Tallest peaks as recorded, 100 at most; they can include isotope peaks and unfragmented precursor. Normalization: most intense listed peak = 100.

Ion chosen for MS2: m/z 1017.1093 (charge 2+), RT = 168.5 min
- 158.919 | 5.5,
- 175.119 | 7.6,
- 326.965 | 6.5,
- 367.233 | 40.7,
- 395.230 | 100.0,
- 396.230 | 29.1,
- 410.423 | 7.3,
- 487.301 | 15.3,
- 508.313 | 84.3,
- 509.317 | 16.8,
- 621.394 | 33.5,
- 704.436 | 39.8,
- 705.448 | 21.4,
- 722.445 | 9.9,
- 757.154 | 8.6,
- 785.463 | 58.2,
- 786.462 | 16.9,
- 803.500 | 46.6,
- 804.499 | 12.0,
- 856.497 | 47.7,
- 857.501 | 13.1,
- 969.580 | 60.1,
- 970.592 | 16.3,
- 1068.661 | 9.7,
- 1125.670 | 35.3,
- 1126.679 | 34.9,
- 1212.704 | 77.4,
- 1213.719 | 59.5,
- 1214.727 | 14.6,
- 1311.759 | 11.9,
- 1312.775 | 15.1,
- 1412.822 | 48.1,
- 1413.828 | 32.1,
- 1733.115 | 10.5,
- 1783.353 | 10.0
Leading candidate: (-17.03)-QALVLLTVSGVLAGAGLGAALR (high)
Mods: cyclisation to pyroglutamate on the N-terminus
Molecular formula: C92H161N25O26
Theoretical neutral mass: 2032.2045 Da
Mass error: -0.2 ppm
Bond coverage: 12 of 21
Taxon: Homo sapiens
Residues whose order the peaks leave open: Q1-V4, G14-L17, G18-L21
Identified fragments: 395.230 b4, 508.313 b5, 1212.704 y14, 969.580 y11, 785.463 y9, 1412.822 y16, 856.497 y10, 803.500 b8-H2O, 367.233 a4, 704.436 b7-H2O, 1125.670 y13, 1126.679 y13 iso1, 621.394 b6, 1413.828 y16 iso1, 396.230 b4 iso1, 786.462 y9 iso1, 509.317 b5 iso1, 970.592 y11 iso1, 487.301 y5, 857.501 y10 iso1, 804.499 b8-H2O iso1, 1311.759 y15, 722.445 b7, 1068.661 y12, 175.119 y1

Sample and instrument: The specimen is from Homo sapiens. Conditions of this sample: material: extracellular vesicles from monocyte-derived macrophages. Proteins were subjected to digestion with trypsin. Fragmentation = HCD.